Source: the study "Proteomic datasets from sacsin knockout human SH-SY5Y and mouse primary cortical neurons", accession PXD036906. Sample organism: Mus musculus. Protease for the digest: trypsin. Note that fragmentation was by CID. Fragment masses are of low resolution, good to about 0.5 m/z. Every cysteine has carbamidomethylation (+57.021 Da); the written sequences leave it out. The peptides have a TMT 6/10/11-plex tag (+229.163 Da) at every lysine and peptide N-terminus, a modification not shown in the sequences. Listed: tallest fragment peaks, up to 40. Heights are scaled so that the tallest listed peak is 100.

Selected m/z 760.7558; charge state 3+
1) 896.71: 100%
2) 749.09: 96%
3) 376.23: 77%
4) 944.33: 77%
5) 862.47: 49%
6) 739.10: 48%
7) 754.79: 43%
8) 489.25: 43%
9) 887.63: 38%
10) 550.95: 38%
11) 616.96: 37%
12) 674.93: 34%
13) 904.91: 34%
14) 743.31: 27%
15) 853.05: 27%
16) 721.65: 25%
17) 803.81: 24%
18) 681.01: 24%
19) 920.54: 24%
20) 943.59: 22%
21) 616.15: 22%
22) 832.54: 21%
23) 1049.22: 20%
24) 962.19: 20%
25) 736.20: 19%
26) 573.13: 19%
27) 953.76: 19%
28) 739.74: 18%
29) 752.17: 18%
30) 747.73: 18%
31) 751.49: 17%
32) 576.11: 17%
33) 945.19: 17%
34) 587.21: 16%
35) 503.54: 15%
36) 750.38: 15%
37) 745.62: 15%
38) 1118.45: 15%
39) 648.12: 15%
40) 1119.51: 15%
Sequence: IPFPSFSILEDDNSLK
Estimated probability: 90%
Could also be: none
PTMs: only the fixed ones | Chemical formula: C100[13C]8H168N20[15N]2O31 | Mass error: +0.0 ppm | Matched intensity: 37% | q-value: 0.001 | From protein: Cytosolic phospholipase A2 epsilon (Pla2g4e, Q50L42) | Protein positions: 756-771 | Precursor neutral mass: 2279.246 Da
Annotation: {"376.23": "y(1)", "489.25": "y(2)", "576.11": "y(3)", "920.54": "y(6)", "587.21": "b(3)", "1118.45": "b(8)", "681.01": "b(10)++", "853.05": "b(13)++", "896.71": "b(14)++", "550.95": "b(8)-H2O++", "887.63": "b(14)-H2O++", "754.79": "precursor-H2O+++"}